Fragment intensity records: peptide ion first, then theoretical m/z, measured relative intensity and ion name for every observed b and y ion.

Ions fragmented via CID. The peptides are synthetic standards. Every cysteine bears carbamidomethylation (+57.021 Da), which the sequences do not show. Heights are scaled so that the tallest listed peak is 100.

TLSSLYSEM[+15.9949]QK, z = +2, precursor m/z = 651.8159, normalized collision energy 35
215.139	9	b2
275.171	2	y2
302.171	5	b3
389.203	4	b4
401.176	2	y6^2
422.207	6	y3
501.234	2	y8^2
502.287	18	b5
544.750	44	y9^2
551.249	9	y4
601.292	3	y10^2
638.281	39	y5
665.350	3	b6
752.383	1	b7
801.345	100	y6
881.425	2	b8
914.429	16	y7
1001.461	15	y8
1028.460	1	b9
1088.493	39	y9
1156.519	3	b10
1201.577	1	y10

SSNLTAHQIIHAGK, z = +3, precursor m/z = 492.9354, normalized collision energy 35
147.113	2	y1
175.071	7	b2
204.134	1	y2
206.619	1	y4^2
263.161	1	y5^2
275.171	2	y3
289.114	7	b3
319.703	1	y6^2
356.175	1	b7^2
383.732	2	y7^2
402.198	7	b4
412.230	3	y4
420.204	1	b8^2
452.262	7	y8^2
476.746	3	b9^2
503.246	2	b5
525.314	7	y5
533.288	1	b10^2
538.304	58	y10^2
574.283	1	b6
594.846	32	y11^2
601.817	1	b11^2
637.336	1	b12^2
638.398	2	y6
651.867	100	y12^2
665.847	1	b13^2
695.383	11	y13^2
711.342	1	b7
766.457	3	y7
839.401	1	b8
903.516	1	y8
952.485	1	b9
974.553	1	y9
1065.569	1	b10
1075.601	1	y10

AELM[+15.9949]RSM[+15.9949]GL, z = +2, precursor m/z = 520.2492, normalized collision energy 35
189.123	6	y2
201.087	16	b2
290.150	1	y5^2
309.157	1	b5^2
314.171	7	b3
336.159	6	y3
352.673	1	b6^2
363.667	1	y6^2
420.209	100	y7^2
423.191	15	y4
426.191	29	b7^2
454.702	25	b8^2
461.206	9	b4
484.731	5	y8^2
579.292	21	y5
617.308	12	b5
704.340	10	b6
726.327	25	y6
839.411	32	y7
851.375	18	b7
908.396	2	b8
968.454	1	y8

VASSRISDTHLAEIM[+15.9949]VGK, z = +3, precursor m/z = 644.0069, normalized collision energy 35
204.134	2	y2
251.143	2	b5^2
258.145	2	b3
282.165	2	y5^2
303.203	4	y3
307.685	1	b6^2
345.177	2	b4
351.201	2	b7^2
382.205	2	y7^2
438.747	4	y8^2
450.238	2	y4
459.238	2	b9^2
501.278	4	b5
507.276	8	y9^2
527.767	50	b10^2
557.800	100	y10^2
563.322	9	y5
584.309	50	b11^2
614.362	4	b6
615.313	8	y11^2
619.828	23	b12^2
684.349	10	b13^2
692.365	11	y6
701.394	4	b7
715.371	3	y13^2
763.402	45	y7
793.422	2	y14^2
814.409	18	b15^2
816.421	82	b8
836.938	5	y15^2
863.943	6	b16^2
876.486	34	y8
892.454	17	b17^2
915.973	7	y17^2
917.469	16	b9
1013.545	1	y9
1054.528	3	b10
1167.612	1	b11
1238.649	1	b12
1367.691	1	b13

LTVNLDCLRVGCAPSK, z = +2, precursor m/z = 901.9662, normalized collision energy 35
314.207	1	b3
331.198	31	y3
402.235	10	y4
428.250	7	b4
494.274	2	y9^2
541.334	6	b5
543.292	2	b9^2
562.265	7	y5
574.289	14	y10^2
619.287	28	y6
621.337	3	b11^2
631.803	5	y11^2
656.361	15	b6
688.345	15	y12^2
701.352	1	b12^2
718.355	24	y7
736.871	13	b13^2
745.366	45	y13^2
785.397	4	b14^2
794.900	64	y14^2
816.392	6	b7
828.913	10	b15^2
845.424	32	y15^2
874.456	52	y8
929.476	2	b8
987.540	16	y9
1085.577	36	b9
1147.571	100	y10
1184.646	38	b10
1241.667	16	b11
1262.598	62	y11
1375.682	18	y12
1401.698	21	b12
1472.735	100	b13
1489.725	17	y13
1569.788	1	b14
1588.793	5	y14
1656.820	6	b15
1689.841	1	y15

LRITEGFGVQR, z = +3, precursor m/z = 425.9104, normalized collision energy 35
152.092	1	y2^2
175.119	3	y1
201.627	4	y3^2
230.137	21	y4^2
242.666	1	b4^2
270.192	1	b2
303.178	61	y2
303.672	61	y5^2
307.187	6	b5^2
332.182	14	y6^2
335.698	9	b6^2
383.277	1	b3
402.246	22	y3
409.232	100	b7^2
437.743	22	b8^2
447.227	1	y8^2
459.267	97	y4
484.324	3	b4
487.277	19	b9^2
503.769	1	y9^2
551.306	4	b10^2
581.820	1	y10^2
606.336	6	y5
613.367	14	b5
663.357	6	y6
670.388	17	b6
792.400	1	y7
817.457	14	b7
874.478	5	b8
973.547	1	b9

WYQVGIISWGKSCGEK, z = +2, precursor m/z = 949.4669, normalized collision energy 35
276.155	1	y2
333.177	4	y3
350.150	5	b2
476.221	2	y8^2
478.208	19	b3
493.208	7	y4
519.737	1	y9^2
576.279	1	y10^2
577.277	6	b4
580.240	24	y5
632.821	1	y11^2
634.298	6	b5
661.332	4	y12^2
703.367	4	b12^2
708.334	10	y6
747.382	27	b6
765.356	51	y7
774.896	31	y14^2
783.382	2	b13^2
856.427	19	y15^2
860.466	17	b7
876.414	9	b15^2
951.435	2	y8
1038.467	92	y9
1133.578	10	b9
1151.551	93	y10
1190.599	2	b10
1264.635	23	y11
1318.694	8	b11
1321.657	100	y12
1405.726	4	b12
1420.725	39	y13
1548.784	6	y14
1565.757	4	b13
1622.778	2	b14
1711.847	1	y15
1751.821	5	b15

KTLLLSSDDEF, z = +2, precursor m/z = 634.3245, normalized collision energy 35
230.150	1	b2
285.205	1	b5^2
295.129	2	y2
343.234	5	b3
372.237	1	b7^2
410.156	2	y3
456.318	24	b4
487.264	2	b9^2
525.183	5	y4
551.785	26	b10^2
569.402	100	b5
612.215	16	y5
656.434	21	b6
699.247	67	y6
743.466	9	b7
812.331	26	y7
858.493	6	b8
925.415	10	y8
973.520	13	b9
1038.499	2	y9
1102.563	69	b10
1139.547	1	y10